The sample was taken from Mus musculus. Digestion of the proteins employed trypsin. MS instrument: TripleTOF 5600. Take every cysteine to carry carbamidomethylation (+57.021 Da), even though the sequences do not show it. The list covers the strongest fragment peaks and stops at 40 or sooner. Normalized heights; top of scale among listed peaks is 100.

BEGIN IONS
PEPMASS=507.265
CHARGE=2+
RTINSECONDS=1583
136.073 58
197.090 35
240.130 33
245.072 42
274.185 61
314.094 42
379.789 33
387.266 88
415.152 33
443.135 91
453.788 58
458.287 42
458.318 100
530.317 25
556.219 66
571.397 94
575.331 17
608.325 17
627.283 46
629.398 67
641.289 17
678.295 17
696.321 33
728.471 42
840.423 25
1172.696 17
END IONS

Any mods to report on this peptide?
Yes, the following: cyclisation to pyroglutamate on the N-terminus.

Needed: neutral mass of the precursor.
It comes to 1012.515 Da, via (m/z − 1.00728) × 2.

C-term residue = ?
Residue: arginine (R).

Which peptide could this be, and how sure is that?
(-17.03)-QSDELALVR, very strong, 98%

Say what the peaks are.
274.185: y2 | 387.266: y3 | 314.094: b3 | 443.135: b4 | 556.219: b5